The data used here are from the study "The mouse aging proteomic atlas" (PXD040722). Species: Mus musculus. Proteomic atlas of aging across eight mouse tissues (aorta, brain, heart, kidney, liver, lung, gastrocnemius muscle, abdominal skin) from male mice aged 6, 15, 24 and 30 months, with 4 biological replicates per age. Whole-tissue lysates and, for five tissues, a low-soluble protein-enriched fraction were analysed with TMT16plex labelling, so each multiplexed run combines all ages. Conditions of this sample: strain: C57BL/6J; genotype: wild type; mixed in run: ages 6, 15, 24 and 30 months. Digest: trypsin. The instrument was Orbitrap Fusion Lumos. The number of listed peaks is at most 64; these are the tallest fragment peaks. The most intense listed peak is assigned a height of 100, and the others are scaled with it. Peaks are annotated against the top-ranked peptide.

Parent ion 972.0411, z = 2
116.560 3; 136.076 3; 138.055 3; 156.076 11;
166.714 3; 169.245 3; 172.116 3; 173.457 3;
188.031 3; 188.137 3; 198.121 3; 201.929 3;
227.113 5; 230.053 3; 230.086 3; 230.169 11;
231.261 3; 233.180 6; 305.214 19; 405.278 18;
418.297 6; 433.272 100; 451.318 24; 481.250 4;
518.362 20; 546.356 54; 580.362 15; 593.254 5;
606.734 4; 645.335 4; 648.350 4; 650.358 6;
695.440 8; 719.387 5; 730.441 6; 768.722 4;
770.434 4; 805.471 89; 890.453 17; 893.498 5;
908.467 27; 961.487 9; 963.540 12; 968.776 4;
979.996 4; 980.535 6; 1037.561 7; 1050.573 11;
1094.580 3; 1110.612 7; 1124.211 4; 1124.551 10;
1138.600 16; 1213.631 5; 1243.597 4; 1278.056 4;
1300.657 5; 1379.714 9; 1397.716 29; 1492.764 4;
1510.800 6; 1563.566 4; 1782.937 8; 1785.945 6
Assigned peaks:
- 451.318: y1 +K[TMTpro]
- 580.362: y2 +E
- 805.471: y4 +PQ
- 963.540: y6 +GT
- 1050.573: y7 +S
- 1213.631: y8 +Y
- 1300.657: y9 +S
- 1397.716: y10 +P
- 1510.800: y11 +L
- 433.272: b1 +[TMTpro]-Q
- 546.356: b2 +L
- 730.441: b4 +PS
- 893.498: b5 +Y
- 980.535: b6 +S
- 1037.561: b7 +G
- 1138.600: b8 +T
- 1492.764: b11 +PQE
- 1379.714: y10-H2O
- 405.278: a1
- 518.362: a2
- 1110.612: a8
- 593.254: internal PSYSGT
- 136.076: imm Y
- 305.214: intact tag
Rank 1: [TMTpro]-QLPSYSGTPQEK[TMTpro] - 0.99
Modifications: a TMTpro tag on the N-terminus and a TMTpro tag on K12 | Monoisotopic mass: 1942.0657 Da | Cleavages seen: 10 of 11 | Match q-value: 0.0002 | Taxon: Mus musculus | Stretches of unproven order: P9-Q10